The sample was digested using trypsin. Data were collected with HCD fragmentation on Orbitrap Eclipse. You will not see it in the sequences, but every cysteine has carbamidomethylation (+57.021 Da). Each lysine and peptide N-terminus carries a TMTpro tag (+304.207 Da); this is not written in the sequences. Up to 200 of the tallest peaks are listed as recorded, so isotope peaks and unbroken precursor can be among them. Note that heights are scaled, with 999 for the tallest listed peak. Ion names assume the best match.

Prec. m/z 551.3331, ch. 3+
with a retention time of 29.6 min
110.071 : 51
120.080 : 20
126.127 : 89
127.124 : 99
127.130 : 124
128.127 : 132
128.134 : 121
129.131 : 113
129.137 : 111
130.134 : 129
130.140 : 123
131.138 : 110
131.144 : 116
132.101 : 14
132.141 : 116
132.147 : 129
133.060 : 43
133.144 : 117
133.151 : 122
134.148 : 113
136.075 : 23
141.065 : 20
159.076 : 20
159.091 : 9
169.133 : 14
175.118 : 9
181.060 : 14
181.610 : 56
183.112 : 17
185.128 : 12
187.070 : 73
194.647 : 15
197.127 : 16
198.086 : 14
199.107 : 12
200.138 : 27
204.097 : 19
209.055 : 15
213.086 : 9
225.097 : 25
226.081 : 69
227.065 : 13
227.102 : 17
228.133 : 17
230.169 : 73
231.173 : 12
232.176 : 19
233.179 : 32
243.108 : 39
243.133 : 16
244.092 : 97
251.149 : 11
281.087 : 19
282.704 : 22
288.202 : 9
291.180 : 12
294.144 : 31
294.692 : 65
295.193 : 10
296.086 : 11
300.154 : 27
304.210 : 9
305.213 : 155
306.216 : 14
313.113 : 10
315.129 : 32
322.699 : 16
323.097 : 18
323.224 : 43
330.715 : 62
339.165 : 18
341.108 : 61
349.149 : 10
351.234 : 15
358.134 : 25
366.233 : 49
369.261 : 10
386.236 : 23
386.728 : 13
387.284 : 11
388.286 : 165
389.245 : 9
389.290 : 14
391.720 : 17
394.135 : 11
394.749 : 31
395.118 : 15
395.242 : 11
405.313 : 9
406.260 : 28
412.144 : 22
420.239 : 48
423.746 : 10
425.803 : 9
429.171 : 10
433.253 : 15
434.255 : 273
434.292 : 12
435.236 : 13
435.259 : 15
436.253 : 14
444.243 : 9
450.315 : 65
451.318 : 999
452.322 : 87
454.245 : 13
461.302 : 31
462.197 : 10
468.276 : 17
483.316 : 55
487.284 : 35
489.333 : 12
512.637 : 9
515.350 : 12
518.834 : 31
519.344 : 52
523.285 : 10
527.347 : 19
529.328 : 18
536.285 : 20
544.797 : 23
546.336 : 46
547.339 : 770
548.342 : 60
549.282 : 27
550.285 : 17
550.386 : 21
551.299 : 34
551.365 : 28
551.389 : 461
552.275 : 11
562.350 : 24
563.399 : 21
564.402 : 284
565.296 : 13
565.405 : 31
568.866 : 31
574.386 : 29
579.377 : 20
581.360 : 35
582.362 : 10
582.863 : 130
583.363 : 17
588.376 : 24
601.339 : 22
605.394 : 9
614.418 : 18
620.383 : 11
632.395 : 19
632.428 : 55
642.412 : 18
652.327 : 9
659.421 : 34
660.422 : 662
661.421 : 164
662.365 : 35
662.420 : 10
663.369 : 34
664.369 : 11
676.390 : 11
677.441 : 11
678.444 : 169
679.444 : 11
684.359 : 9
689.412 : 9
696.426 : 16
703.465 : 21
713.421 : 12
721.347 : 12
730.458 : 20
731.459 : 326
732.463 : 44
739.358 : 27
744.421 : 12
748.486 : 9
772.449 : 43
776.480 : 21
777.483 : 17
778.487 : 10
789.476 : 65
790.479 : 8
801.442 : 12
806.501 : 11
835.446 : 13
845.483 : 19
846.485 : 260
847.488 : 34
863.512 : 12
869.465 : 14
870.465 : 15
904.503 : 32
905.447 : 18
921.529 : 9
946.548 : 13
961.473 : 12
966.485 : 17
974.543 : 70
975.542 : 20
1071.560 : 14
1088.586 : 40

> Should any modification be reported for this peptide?
No modification to report.

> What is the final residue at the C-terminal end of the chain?
Lysine, written K.

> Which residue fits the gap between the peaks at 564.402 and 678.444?
The spacing comes out at 114.042. That corresponds to asparagine (N), residue mass 114.043.

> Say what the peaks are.
451.318 -> y1+; 564.402 -> y2+; 282.704 -> y2++; 678.444 -> y3+; 806.501 -> y4+; 921.529 -> y5+; 434.255 -> b1+; 547.339 -> b2+; 660.422 -> b3+; 731.459 -> b4+; 846.485 -> b5+; 974.543 -> b6+; 1088.586 -> b7+; 434.292 -> y1-NH3+; 789.476 -> y4-NH3+; 395.242 -> y4-NH3++; 904.503 -> y5-NH3+; 529.328 -> b2-H2O+; 642.412 -> b3-H2O+; 1071.560 -> b7-NH3+; 406.260 -> a1+; 519.344 -> a2+; 632.428 -> a3+; 703.465 -> a4+; 946.548 -> a6+; 159.076 -> internal AD-CO; 185.128 -> internal LA; 187.070 -> internal AD; 200.138 -> internal NL-CO; 228.133 -> internal NL; 243.108 -> internal QN; 244.092 -> internal DQ; 300.154 -> internal LAD; 315.129 -> internal ADQ; 358.134 -> internal DQN; 429.171 -> internal ADQN; 305.213 -> tag ion; 126.127 -> reporter; 127.124 -> reporter; 127.130 -> reporter; 128.127 -> reporter; 128.134 -> reporter; 129.131 -> reporter; 129.137 -> reporter; 130.134 -> reporter; 130.140 -> reporter; 131.138 -> reporter; 131.144 -> reporter; 132.141 -> reporter; 132.147 -> reporter; 133.144 -> reporter; 133.151 -> reporter; 134.148 -> reporter; 306.216 -> tag ion iso1; 435.259 -> b1+ iso1; 452.322 -> y1+ iso1; 548.342 -> b2+ iso1; 565.405 -> y2+ iso1; 661.421 -> b3+ iso1; 662.420 -> b3+ iso2; 679.444 -> y3+ iso1; 732.463 -> b4+ iso1; 790.479 -> y4-NH3+ iso1; 847.488 -> b5+ iso1; 975.542 -> b6+ iso1

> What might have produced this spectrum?
ELLADQNLK
Chance of being right: 99%
Could also be: none

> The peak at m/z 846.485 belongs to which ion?
m/z 846.485 is identified as b5+, representing the first 5 residues (ELLAD), charge 1+.

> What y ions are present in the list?
y1, y2, y3, y4 and y5.

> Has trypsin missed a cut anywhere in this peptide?
Zero missed sites.